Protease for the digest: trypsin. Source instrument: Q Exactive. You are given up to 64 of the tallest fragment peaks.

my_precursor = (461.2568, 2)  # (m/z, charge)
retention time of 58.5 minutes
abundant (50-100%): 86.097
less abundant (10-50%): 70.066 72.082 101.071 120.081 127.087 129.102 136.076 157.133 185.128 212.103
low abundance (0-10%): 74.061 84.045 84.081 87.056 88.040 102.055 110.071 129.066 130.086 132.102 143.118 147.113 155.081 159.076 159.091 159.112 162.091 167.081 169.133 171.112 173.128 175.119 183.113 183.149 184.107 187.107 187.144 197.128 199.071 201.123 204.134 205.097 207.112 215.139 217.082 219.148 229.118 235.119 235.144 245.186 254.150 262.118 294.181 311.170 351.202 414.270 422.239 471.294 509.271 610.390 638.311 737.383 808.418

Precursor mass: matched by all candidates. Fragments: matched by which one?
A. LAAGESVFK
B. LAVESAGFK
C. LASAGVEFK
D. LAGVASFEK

Candidate B. Tally of matched b and y ions: 5 for A, 9 for B, 5 for C and 4 for D.

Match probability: 99%
Fragment annotation: y1+ 147.113 | y2+ 294.181 | y3+ 351.202 | y4+ 422.239 | y5+ 509.271 | y6+ 638.311 | y7+ 737.383 | y8+ 808.418 | b2+ 185.128 | y1-H2O+ 129.102 | y1-NH3+ 130.086 | a2+ 157.133 | int. AG-CO 101.071 | int. AG 129.066 | int. AV-CO 143.118 | int. SA 159.076 | int. AV 171.112 | int. ES-H2O 199.071 | int. VE-CO 201.123 | int. GF 205.097 | int. ES 217.082 | int. VE 229.118 | immonium V 72.082 | immonium E-H2O 84.045 | immonium K-NH3 84.081 | immonium L/I 86.097 | immonium E 102.055 | immonium F 120.081